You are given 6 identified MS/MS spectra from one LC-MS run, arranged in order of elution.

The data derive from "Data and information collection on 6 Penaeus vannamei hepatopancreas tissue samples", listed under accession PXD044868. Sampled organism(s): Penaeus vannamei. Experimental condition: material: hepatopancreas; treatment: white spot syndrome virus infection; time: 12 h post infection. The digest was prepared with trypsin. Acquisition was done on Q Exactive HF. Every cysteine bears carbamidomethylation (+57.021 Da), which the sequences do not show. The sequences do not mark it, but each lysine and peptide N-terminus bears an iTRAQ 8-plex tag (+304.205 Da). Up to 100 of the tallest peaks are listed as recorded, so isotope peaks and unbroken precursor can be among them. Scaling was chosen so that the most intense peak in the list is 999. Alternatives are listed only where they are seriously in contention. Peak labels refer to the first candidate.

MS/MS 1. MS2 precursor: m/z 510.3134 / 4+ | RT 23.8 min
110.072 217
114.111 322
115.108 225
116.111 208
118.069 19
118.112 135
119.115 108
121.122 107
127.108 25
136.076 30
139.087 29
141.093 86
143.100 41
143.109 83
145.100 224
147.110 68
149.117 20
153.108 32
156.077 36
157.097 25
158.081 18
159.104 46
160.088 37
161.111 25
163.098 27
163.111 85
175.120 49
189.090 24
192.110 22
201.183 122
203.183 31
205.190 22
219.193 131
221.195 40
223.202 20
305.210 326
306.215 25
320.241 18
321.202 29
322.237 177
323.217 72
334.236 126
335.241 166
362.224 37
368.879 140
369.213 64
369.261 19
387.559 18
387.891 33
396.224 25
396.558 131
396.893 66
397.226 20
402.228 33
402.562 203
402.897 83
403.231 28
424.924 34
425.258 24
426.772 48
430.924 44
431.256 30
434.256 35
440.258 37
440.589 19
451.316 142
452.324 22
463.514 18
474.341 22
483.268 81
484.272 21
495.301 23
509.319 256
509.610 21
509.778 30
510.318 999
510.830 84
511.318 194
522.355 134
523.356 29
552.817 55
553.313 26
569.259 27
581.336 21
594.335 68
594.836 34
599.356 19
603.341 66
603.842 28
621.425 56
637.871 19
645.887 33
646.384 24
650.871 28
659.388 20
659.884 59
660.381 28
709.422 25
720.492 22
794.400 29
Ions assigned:
y1 +K: 451.32
y2 +A: 522.36
y3 +V: 621.43
y4 +V: 720.49
b1²⁺ +K: 369.26
b2²⁺ +D: 426.77
b3²⁺ +H: 495.30
b4²⁺ +D: 552.82
b4³⁺: 368.88
b5²⁺ +T: 603.34
b5³⁺: 402.56
b6²⁺ +I: 659.88
b6³⁺: 440.26
b7²⁺ +V: 709.42
b5-H2O²⁺: 594.34
b6-H2O²⁺: 650.87
prec⁴⁺: 510.32
H immonium: 110.07
whole tag: 305.21
reporter: 114.11
reporter: 115.11
reporter: 116.11
reporter: 118.11
reporter: 119.12
reporter: 121.12
whole tag M+1: 306.22
b4³⁺ M+1: 369.21
b5³⁺ M+1: 402.90
b5³⁺ M+2: 403.23
b6³⁺ M+1: 440.59
y1 M+1: 452.32
y2 M+1: 523.36
b4²⁺ M+1: 553.31
b5-H2O²⁺ M+1: 594.84
b5²⁺ M+1: 603.84
b6²⁺ M+1: 660.38
Plausible peptides:
- KDHDTIVVAK | 99%

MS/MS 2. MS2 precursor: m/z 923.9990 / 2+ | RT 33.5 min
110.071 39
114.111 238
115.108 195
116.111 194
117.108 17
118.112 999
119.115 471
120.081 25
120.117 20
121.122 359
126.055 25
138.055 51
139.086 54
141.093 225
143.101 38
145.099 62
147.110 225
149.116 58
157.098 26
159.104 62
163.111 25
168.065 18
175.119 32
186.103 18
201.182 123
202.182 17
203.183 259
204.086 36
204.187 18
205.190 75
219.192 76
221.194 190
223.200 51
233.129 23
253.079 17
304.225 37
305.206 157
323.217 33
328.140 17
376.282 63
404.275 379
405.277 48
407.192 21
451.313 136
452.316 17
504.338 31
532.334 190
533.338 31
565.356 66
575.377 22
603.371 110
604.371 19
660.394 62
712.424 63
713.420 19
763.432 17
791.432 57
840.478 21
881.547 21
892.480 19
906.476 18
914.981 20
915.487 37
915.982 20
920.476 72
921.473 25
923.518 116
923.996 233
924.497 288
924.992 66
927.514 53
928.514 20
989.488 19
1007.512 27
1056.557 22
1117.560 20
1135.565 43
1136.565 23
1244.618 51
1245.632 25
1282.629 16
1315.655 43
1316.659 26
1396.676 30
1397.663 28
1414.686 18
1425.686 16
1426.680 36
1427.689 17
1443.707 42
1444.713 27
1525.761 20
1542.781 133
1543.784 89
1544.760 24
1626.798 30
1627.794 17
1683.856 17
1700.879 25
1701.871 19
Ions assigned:
y1 +K: 451.31
y2 +N: 565.36
y3 +F: 712.42
y4 +Q: 840.48
y5 +S: 927.51
y6 +E: 1056.56
y8 +GM: 1244.62
y9 +A: 1315.66
y10 +Q: 1443.71
b1 +V: 404.28
b2 +Q: 532.33
b3 +A: 603.37
b4 +G: 660.39
b5 +M: 791.43
b6 +E: 920.48
b7 +S: 1007.51
b8 +Q: 1135.57
b9 +F: 1282.63
b10 +N: 1396.68
y10-H2O: 1425.69
y10-NH3: 1426.68
b7-H2O: 989.49
b8-H2O: 1117.56
a1: 376.28
a2: 504.34
a3: 575.38
a6: 892.48
prec-H2O²⁺: 914.98
prec-NH3²⁺: 915.49
prec²⁺: 924.00
reporter: 114.11
reporter: 115.11
reporter: 116.11
reporter: 117.11
reporter: 118.11
reporter: 119.12
reporter: 120.12
reporter: 121.12
b1 M+1: 405.28
y1 M+1: 452.32
b2 M+1: 533.34
b3 M+1: 604.37
prec-NH3²⁺ M+1: 915.98
b6 M+1: 921.47
prec²⁺ M+1: 924.50
prec²⁺ M+2: 924.99
y5 M+1: 928.51
b8 M+1: 1136.57
y8 M+1: 1245.63
y9 M+1: 1316.66
y10-NH3 M+1: 1427.69
y10 M+1: 1444.71
Plausible peptides:
- VQAGMESQFNK | 99%

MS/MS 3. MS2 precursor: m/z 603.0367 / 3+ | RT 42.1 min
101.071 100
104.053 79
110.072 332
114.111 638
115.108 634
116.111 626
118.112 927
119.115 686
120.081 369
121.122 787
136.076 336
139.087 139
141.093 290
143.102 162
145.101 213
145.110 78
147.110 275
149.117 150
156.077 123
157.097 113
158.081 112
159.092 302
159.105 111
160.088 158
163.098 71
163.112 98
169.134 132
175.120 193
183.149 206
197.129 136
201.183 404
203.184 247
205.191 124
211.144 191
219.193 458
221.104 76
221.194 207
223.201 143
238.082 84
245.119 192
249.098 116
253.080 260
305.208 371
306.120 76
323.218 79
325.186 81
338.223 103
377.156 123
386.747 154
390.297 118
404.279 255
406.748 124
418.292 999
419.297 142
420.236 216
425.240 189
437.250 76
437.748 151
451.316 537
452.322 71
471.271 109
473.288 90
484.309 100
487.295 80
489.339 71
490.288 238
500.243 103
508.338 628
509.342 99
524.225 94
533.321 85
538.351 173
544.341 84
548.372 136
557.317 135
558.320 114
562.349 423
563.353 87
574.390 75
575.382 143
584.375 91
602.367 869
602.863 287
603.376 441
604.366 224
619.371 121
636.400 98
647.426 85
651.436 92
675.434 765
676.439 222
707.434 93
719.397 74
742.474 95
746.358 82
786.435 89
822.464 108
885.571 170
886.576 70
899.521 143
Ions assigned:
y1 +K: 451.32
y2 +G: 508.34
y3 +Q: 636.40
y4 +A: 707.43
y5 +D: 822.46
b1 +V: 404.28
b3 +SA: 562.35
b4 +L: 675.43
b6 +PI: 885.57
y3-NH3: 619.37
b3-H2O: 544.34
int. PIVD: 425.24
Q immonium: 101.07
reporter: 114.11
reporter: 115.11
reporter: 116.11
reporter: 118.11
reporter: 119.12
reporter: 121.12
y1 M+1: 452.32
y2 M+1: 509.34
b3 M+1: 563.35
b4 M+1: 676.44
b6 M+1: 886.58
Plausible peptides:
- VSALPIVDAQGK via the M+1 peak | 99%

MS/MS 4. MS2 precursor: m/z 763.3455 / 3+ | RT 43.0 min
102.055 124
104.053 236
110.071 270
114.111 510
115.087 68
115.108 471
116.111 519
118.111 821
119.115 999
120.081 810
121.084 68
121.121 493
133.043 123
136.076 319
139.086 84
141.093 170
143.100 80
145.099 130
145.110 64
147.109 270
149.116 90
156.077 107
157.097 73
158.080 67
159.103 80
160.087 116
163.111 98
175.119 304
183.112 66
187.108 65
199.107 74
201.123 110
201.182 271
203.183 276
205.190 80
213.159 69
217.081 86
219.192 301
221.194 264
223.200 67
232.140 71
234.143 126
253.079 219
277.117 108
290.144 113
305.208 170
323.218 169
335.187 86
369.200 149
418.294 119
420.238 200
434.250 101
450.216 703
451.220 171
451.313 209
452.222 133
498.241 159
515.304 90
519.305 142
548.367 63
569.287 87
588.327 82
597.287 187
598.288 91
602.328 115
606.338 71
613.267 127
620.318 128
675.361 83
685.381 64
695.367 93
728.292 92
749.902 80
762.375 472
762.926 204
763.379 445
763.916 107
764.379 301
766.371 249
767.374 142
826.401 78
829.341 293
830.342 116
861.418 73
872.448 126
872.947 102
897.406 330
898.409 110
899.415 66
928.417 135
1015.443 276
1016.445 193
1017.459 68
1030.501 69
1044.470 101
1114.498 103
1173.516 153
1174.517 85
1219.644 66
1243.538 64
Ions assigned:
y1 +R: 175.12
y2 +G: 232.14
y3 +H: 369.20
y4 +E: 498.24
y5 +D: 613.27
y6 +D: 728.29
y7 +T: 829.34
y8 +V: 928.42
y9 +S: 1015.44
y10 +V: 1114.50
y11 +E: 1243.54
b1 +D: 420.24
b2 +V: 519.31
b3 +S: 606.34
b4 +C: 766.37
b5 +M: 897.41
b6 +F: 1044.47
b7 +E: 1173.52
b3-H2O: 588.33
E immonium: 102.06
M immonium: 104.05
H immonium: 110.07
C(cam) immonium: 133.04
reporter: 114.11
reporter: 115.11
reporter: 116.11
reporter: 118.11
reporter: 119.12
reporter: 121.12
b4 M+1: 767.37
y7 M+1: 830.34
b5 M+1: 898.41
b5 M+2: 899.42
y9 M+1: 1016.45
b7 M+1: 1174.52
Plausible peptides:
- DVSCMFEVSVTDDEHGR via the M+1 peak | 99%

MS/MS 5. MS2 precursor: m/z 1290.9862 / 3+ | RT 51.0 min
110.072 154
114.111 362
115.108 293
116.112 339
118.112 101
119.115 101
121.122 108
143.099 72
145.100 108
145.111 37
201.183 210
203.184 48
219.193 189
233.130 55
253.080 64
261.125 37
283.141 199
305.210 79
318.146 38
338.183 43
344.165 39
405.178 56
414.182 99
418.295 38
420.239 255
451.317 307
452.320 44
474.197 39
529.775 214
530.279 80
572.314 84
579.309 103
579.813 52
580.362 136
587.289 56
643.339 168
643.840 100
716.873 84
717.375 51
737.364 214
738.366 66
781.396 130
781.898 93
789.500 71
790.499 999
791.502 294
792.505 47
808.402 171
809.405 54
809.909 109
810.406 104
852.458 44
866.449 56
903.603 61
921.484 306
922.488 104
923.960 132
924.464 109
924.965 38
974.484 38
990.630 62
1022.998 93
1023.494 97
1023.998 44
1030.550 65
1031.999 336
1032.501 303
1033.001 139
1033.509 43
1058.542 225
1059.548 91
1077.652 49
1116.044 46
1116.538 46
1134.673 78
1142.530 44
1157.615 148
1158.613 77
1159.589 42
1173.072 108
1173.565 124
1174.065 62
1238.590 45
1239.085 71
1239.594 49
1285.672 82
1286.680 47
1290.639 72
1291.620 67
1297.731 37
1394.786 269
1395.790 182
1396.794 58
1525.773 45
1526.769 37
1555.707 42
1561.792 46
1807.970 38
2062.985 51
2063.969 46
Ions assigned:
y1 +K: 451.32
y2 +E: 580.36
y4 +PI: 790.50
y7 +SSI: 1077.65
y8 +G: 1134.67
y9 +Y: 1297.73
y10 +P: 1394.79
y14: 1807.97
b1 +D: 420.24
b4 +TTD: 737.36
b5 +A: 808.40
b6 +L: 921.48
b7 +H: 1058.54
b7²⁺: 529.78
b8 +V: 1157.62
b8²⁺: 579.31
b9 +Q: 1285.67
b9²⁺: 643.34
b10²⁺ +F: 716.87
b11 +E: 1561.79
b11²⁺: 781.40
b12²⁺ +G: 809.91
b13²⁺ +L: 866.45
b14²⁺ +D: 923.96
b15²⁺ +T: 974.48
b16 +D: 2062.99
b16²⁺: 1032.00
b18²⁺ +PA: 1116.04
b19²⁺ +N: 1173.07
b20²⁺ +M: 1238.59
b16-H2O²⁺: 1023.00
a7: 1030.55
int. PY-CO: 233.13
int. PY: 261.13
int. PAN: 283.14
int. PYG: 318.15
int. QFE: 405.18
int. PANM: 414.18
H immonium: 110.07
reporter: 114.11
reporter: 115.11
reporter: 116.11
reporter: 118.11
reporter: 119.12
reporter: 121.12
y1 M+1: 452.32
b7²⁺ M+1: 530.28
b8²⁺ M+1: 579.81
b9²⁺ M+1: 643.84
b10²⁺ M+1: 717.38
b4 M+1: 738.37
b11²⁺ M+1: 781.90
y4 M+1: 791.50
y4 M+2: 792.51
b5 M+1: 809.41
b12²⁺ M+1: 810.41
b6 M+1: 922.49
b14²⁺ M+1: 924.46
b14²⁺ M+2: 924.97
b16-H2O²⁺ M+1: 1023.49
b16-H2O²⁺ M+2: 1024.00
b16²⁺ M+1: 1032.50
b16²⁺ M+2: 1033.00
b16²⁺ M+3: 1033.51
b7 M+1: 1059.55
b18²⁺ M+1: 1116.54
b8 M+1: 1158.61
b19²⁺ M+1: 1173.57
b19²⁺ M+2: 1174.07
b20²⁺ M+1: 1239.09
b20²⁺ M+2: 1239.59
b9 M+1: 1286.68
y10 M+1: 1395.79
y10 M+2: 1396.79
Plausible peptides:
- DTTDALHVQFEGLDTDPANMPYGSSIPIEK via the M+1 peak | 99%

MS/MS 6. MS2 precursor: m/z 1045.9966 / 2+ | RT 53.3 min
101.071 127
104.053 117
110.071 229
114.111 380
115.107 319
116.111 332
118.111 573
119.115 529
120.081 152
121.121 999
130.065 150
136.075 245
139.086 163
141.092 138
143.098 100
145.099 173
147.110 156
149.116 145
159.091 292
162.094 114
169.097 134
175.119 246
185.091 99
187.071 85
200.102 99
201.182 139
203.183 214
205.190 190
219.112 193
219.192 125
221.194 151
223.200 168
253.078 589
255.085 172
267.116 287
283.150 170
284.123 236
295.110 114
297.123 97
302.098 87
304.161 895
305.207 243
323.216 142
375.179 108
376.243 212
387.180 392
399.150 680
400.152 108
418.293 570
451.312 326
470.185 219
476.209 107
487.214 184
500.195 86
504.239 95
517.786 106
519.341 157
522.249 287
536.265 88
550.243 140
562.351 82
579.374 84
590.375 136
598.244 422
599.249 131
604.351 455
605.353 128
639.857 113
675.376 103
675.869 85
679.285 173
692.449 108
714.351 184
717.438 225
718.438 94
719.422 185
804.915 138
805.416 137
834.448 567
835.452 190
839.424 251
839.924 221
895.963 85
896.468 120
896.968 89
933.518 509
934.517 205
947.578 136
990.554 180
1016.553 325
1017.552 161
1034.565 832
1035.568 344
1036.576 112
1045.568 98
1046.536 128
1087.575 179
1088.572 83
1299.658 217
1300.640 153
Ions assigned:
y2 +MF: 297.12
b1 +I: 418.29
b2 +T: 519.34
b3 +A: 590.38
b4 +E: 719.42
b5 +D: 834.45
b6 +V: 933.52
b7 +T: 1034.57
b7-H2O: 1016.55
b10-H2O: 1299.66
int. PAD: 284.12
int. ADD: 302.10
int. PADD: 399.15
int. PADDA: 470.19
int. PADDAQ: 598.24
Q immonium: 101.07
M immonium: 104.05
Y immonium: 136.08
reporter: 114.11
reporter: 115.11
reporter: 116.11
reporter: 118.11
reporter: 119.12
reporter: 121.12
int. PADD M+1: 400.15
int. PADDAQ M+1: 599.25
b5 M+1: 835.45
b6 M+1: 934.52
b7-H2O M+1: 1017.55
b7 M+1: 1035.57
b7 M+2: 1036.58
Plausible peptides:
- ITAEDVTPADDAQYMF | 99%